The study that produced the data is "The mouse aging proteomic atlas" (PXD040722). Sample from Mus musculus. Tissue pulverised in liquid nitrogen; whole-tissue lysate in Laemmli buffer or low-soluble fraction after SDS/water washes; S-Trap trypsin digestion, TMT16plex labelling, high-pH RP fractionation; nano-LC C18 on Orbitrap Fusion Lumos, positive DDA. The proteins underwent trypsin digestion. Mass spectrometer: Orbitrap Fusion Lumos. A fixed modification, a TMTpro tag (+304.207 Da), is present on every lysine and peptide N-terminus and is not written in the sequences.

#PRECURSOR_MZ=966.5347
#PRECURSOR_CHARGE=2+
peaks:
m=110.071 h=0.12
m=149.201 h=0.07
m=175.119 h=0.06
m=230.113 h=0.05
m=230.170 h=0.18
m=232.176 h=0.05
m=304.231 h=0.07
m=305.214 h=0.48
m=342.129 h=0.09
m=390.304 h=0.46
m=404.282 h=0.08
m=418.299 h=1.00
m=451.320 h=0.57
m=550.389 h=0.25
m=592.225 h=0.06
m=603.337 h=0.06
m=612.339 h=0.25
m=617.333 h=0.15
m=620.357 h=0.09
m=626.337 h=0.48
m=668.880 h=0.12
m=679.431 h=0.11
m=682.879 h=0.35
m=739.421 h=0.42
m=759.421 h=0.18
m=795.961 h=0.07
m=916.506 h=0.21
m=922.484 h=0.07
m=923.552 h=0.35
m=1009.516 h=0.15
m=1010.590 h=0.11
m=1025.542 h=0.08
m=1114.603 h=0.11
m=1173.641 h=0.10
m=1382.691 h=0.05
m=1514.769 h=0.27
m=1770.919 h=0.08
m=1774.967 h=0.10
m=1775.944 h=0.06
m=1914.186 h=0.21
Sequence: LPEDYSPFEVK (secure, 99%)
Mods: only the fixed ones | Formula: C78[13C]14H140N14[15N]4O26 | Calculated monoisotopic mass: 1931.0537 Da | Precursor mass error: +0.6 ppm | Matched intensity: 55% | Bond coverage: 7 of 10 | Protein: Dynein axonemal heavy chain 5 (Dnah5, Q8VHE6)
Matched peaks: 305.214 = tag ion, 342.129 = internal PED, 390.304 = a1, 418.299 = b1, 451.320 = y1, 550.389 = y2, 592.225 = internal PEDYS, 679.431 = y3, 759.421 = b4, 922.484 = b5, 923.552 = y5, 1009.516 = b6, 1010.590 = y6, 1173.641 = y7, 1382.691 = b9, 1514.769 = y10